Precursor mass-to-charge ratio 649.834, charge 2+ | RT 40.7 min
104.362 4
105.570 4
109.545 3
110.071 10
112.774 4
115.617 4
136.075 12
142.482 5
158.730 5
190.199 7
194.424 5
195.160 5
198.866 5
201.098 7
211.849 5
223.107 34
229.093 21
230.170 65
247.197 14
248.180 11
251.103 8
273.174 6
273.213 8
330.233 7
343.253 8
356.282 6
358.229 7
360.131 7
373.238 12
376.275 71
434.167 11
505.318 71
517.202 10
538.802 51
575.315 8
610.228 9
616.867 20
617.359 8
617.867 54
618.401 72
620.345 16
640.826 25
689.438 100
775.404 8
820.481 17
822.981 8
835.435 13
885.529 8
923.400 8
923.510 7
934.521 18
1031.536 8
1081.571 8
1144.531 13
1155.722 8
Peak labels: {"376.275": "y1", "505.318": "y2", "618.401": "y3", "689.438": "y4", "820.481": "y5", "934.521": "y6", "251.103": "b2", "610.228": "b5", "923.400": "b8", "1031.536": "y7-17", "223.107": "a2", "640.826": "precursor-18^2+", "201.098": "int(NN-28)", "229.093": "int(NN)", "360.131": "int(NNM)", "136.075": "immonium Y", "230.170": "cleaved tag"}
Match: SYNNMALEK(+229.16), probability 99%
Molecular formula: C53[13C]4H92N13[15N]O18S
Share of listed intensity explained: 58%
Bonds covered: 7 of 8
Protein: Solute carrier family 5 member 12 (SLC5A12, A0ABI7XJU8)
Protein positions: 607-615
Protein's organism: Felis catus

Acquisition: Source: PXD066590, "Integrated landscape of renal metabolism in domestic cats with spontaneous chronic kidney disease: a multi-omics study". This sample is of Felis catus origin. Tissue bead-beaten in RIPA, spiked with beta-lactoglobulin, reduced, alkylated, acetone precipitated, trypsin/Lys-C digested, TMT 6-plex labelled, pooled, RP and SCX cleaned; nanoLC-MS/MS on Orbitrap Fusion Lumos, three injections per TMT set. The sample: material: kidney cortex. Enzyme used for proteolysis: trypsin. The instrument was Orbitrap Fusion Lumos.